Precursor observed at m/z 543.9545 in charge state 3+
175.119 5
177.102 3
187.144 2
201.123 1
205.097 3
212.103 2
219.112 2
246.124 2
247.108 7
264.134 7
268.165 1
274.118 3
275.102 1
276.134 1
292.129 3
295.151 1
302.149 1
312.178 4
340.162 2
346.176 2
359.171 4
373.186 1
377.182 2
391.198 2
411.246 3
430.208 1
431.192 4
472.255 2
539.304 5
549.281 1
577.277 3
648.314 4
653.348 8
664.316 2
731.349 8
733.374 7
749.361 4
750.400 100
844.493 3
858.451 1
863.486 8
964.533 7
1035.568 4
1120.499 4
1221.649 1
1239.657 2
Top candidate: QYVGFATLPNQVHR 0.99
Mods: none | Molecular formula: C74H112N22O20 | Monoisotopic mass: 1628.8423 Da | Precursor mass error: -0.4 ppm | Cleavages seen: 11 of 13 | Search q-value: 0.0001 | Order not shown by the fragments: Q1-Y2, G4-F5
Peaks accounted for: 750.400 [y6], 863.486 [y7], 653.348 [y5], 733.374 [y6-NH3], 264.134 [a2], 964.533 [y8], 175.119 [y1], 539.304 [y4], 648.314 [b6-H2O], 1035.568 [y9], 312.178 [y2], 431.192 [b4-NH3], 749.361 [b7-H2O], 577.277 [b5-H2O], 411.246 [y3], 274.118 [b2-H2O], 177.102 [internal-GF-CO], 292.129 [b2], 205.097 [internal-GF], 212.103 [internal-PN], 377.182 [internal-GFAT], 340.162 [internal-PNQ], 391.198 [b3], 1239.657 [y11], 219.112 [internal-FA], 276.134 [internal-GFA], 430.208 [b4-H2O], 295.151 [y2-NH3], 1221.649 [y11-H2O], 275.102 [b2-NH3], 373.186 [b3-H2O]

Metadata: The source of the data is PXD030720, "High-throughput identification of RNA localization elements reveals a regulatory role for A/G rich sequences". This sample is of Mus musculus origin. Sample conditions: material: RNA pull-down eluate from differentiated neuronal cell lysate; extract: desthiobiotinylated RNA affinity purification. Enzymatic digestion was performed using trypsin. Which instrument? Q Exactive HF. Note that fragments of known charge are reported as if singly charged.